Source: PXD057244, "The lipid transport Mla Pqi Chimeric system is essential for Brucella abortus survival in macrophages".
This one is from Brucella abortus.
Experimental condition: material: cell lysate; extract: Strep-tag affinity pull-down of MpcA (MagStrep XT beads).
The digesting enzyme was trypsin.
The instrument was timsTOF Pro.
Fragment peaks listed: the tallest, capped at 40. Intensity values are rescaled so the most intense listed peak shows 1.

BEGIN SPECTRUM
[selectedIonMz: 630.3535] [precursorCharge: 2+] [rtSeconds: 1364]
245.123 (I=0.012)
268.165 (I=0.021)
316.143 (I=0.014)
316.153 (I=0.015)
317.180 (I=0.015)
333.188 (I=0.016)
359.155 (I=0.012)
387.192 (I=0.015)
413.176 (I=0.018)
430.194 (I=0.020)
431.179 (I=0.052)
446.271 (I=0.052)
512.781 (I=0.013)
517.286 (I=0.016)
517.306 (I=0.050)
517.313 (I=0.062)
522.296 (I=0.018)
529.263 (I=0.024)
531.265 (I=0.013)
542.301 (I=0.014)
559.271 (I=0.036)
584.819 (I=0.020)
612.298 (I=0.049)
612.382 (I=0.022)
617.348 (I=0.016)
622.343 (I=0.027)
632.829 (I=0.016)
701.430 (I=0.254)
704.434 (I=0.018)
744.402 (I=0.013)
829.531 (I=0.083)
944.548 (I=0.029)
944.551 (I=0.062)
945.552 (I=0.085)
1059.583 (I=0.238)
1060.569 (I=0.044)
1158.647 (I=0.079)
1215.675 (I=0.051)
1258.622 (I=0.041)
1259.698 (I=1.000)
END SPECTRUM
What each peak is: 1259.698 is prec, 701.430 is y(7), 1059.583 is y(10), 829.531 is y(8), 1158.647 is y(11), 944.551 is y(9), 446.271 is y(4), 431.179 is b(4), 517.306 is y(5), 612.298 is b(6)-H2O, 559.271 is b(5), 612.382 is y(6)-H2O, 430.194 is internal DDKA, 333.188 is y(3), 316.153 is b(3), 245.123 is y(2)-NH3, 359.155 is internal DDK
Proposed peptides: {"TVDDKALALASR": "99%"}
Theoretical neutral mass: 1258.6881 Da
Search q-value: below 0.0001
Taxon: Brucella abortus
Order not shown by the fragments: A6-L7, A10-R12